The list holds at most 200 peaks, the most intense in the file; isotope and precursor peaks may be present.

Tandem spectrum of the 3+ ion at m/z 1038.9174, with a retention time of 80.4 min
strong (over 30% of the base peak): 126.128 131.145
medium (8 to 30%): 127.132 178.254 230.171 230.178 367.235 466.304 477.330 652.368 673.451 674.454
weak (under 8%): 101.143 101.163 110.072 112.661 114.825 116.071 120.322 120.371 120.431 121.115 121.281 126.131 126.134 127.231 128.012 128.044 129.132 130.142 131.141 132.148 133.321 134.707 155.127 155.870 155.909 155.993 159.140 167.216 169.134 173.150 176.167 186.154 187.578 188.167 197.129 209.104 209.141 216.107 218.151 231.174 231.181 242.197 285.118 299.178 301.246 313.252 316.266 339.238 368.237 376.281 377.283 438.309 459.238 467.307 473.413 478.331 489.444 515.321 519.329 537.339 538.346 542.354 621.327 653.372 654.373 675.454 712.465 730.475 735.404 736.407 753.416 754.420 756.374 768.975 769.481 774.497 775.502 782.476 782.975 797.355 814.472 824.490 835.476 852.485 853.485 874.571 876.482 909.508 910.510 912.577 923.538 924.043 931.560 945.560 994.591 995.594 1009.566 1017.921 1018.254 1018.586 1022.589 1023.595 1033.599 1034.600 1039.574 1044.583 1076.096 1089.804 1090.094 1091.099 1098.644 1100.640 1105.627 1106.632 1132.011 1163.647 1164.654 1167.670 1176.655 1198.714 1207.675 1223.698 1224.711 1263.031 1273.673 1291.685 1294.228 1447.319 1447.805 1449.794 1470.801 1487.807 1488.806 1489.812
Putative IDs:
- [TMT6plex]-HVADTVGLM[Oxidation]TK[TMT6plex]PVEEC[Carbamidomethyl]VTPVTK[TMT6plex]: secure
Modified residues: a TMT 6/10/11-plex tag on the N-terminus, oxidation on M9, a TMT 6/10/11-plex tag on K11, carbamidomethylation on C16 and a TMT 6/10/11-plex tag on K22; Calculated mass: 3113.7073 Da; Share of listed intensity explained: 71%; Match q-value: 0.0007; Source protein: 3-chloro-4-hydroxyphenylacetate reductive dehalogenase (cprA, P81594); Position in protein: 188-209; Taxon: Desulfitobacterium hafniense; Observed mass: 3113.730 Da; Termini: one end was not made by the enzyme
What each peak is: 110.072 [Imm-H] | 126.128 [tag reporter] | 126.131 [tag reporter] | 126.134 [tag reporter] | 127.132 [tag reporter] | 129.132 [tag reporter] | 130.142 [tag reporter] | 131.141 [tag reporter] | 131.145 [tag reporter] | 132.148 [tag reporter M+1] | 169.134 [int(PV-CO)] | 197.129 [int(PV)] | 230.171 [whole tag] | 231.174 [whole tag M+1] | 339.238 [a_1] | 367.235 [b_1] | 368.237 [b_1 M+1] | 376.281 [y_1] | 377.283 [y_1 M+1] | 438.309 [a_2] | 466.304 [b_2] | 467.307 [b_2 M+1] | 477.330 [y_2] | 478.331 [y_2 M+1] | 519.329 [b_3-H2O] | 537.339 [b_3] | 538.346 [b_3 M+1] | 652.368 [b_4] | 653.372 [b_4 M+1] | 654.373 [b_4 M+2] | 673.451 [y_4] | 674.454 [y_4 M+1] | 675.454 [y_4 M+2] | 735.404 [b_5-H2O] | 753.416 [b_5] | 754.420 [b_5 M+1] | 774.497 [y_5] | 775.502 [y_5 M+1] | 814.472 [b_11++] | 824.490 [a_6] | 852.485 [b_6] | 853.485 [b_6 M+1] | 909.508 [b_7] | 910.510 [b_7 M+1] | 994.591 [a_8] | 995.594 [a_8 M+1] | 1022.589 [b_8] | 1023.595 [b_8 M+1] | 1033.599 [y_7] | 1105.627 [b_9-CH4SO] | 1106.632 [b_9-CH4SO M+1] | 1273.673 [y_9-H2O] | 1291.685 [y_9] | 1487.807 [y_11] | 1488.806 [y_11 M+1] | 1489.812 [y_11 M+2]

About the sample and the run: The sample was prepared from Desulfitobacterium hafniense DCB-2. Sample conditions: strain: DCB-2; material: cells; extract: OFF-Gel peptide fraction; fraction: 05. Protease: trypsin. Which instrument and fragmentation? Orbitrap Fusion Lumos and HCD.